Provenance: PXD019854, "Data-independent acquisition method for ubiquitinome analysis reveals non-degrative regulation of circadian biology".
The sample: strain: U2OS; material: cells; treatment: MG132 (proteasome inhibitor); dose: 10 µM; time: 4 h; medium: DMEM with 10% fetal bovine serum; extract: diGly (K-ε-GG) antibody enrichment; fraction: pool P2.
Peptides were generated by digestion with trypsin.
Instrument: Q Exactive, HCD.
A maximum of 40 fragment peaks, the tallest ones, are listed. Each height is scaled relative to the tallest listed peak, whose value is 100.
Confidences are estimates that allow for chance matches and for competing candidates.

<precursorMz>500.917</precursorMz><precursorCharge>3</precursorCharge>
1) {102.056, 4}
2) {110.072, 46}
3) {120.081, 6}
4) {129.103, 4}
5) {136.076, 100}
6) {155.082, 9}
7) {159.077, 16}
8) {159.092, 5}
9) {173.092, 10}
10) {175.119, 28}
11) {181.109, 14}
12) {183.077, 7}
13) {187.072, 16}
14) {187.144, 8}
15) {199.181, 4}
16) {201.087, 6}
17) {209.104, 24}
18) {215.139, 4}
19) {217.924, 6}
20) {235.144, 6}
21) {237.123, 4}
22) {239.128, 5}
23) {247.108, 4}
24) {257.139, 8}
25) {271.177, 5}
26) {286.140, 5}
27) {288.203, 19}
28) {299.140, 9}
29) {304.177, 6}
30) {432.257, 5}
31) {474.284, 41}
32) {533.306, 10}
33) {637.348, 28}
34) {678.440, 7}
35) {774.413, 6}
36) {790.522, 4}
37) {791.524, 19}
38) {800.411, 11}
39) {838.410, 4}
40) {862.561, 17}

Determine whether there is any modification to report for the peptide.
Yes, this peptide has oxidation on M9.

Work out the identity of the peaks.
136.076 -> immonium Y, 159.077 -> a2, 175.119 -> y1, 187.072 -> b2, 271.177 -> y2-NH3, 286.140 -> b3, 288.203 -> y2, 432.257 -> y4, 533.306 -> y5, 774.413 -> y8-CH4SO, 838.410 -> y8

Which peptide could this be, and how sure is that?
DAVYTLSAM[Oxidation]TSGIR - high, 99%

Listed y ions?
y1, y2, y4, y5 and y8.

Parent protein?
TRIO and F-actin-binding protein (TRIOBP, Q9H2D6), residues 1862 to 1875.

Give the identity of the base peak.
mz=136.076; ion=immonium Y; description=the immonium ion of tyrosine

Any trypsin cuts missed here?
No missed sites.